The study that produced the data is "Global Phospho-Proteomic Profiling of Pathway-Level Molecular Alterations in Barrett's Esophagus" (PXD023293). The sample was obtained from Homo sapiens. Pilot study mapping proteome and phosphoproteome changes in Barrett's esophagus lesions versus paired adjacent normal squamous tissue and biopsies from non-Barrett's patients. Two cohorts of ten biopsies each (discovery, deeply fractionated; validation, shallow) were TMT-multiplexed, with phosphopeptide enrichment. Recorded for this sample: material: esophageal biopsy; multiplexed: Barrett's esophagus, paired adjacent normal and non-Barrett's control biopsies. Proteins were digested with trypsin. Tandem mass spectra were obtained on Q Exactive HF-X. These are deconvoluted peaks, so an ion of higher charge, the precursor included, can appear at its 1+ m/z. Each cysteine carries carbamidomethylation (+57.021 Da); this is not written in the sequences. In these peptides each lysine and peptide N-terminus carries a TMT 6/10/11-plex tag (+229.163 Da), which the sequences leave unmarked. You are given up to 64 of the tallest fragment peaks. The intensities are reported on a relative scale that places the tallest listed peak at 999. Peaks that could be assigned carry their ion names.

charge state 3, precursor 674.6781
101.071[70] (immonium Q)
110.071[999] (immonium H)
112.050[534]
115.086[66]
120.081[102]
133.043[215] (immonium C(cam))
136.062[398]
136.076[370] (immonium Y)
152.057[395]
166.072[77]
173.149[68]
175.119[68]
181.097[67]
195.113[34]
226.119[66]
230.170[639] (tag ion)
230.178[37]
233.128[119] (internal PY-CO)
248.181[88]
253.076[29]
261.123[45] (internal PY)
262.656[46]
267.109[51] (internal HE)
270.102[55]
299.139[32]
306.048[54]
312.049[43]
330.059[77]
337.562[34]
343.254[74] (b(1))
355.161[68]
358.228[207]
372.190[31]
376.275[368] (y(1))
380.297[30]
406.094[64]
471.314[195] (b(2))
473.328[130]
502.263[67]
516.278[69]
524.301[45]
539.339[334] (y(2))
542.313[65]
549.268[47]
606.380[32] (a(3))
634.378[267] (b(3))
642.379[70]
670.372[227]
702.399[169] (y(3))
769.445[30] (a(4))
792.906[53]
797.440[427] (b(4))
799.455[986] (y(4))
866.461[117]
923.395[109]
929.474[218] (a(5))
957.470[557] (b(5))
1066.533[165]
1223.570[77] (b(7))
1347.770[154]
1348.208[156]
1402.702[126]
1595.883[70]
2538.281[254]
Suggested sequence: IQYYCHEPYYK
Estimated probability: 99%
Alternative assignments: none close
Modified residues: only the fixed ones; Elemental formula: C90[13C]8H138N18[15N]2O24S; Calculated mass: 2021.0123 Da; Mass error: +0.1 ppm; Share of listed intensity explained: 57%; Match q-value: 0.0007; Protein: Complement C1r subcomponent (C1R, P00736); Location: 402-412; Order not shown by the fragments: H6-E7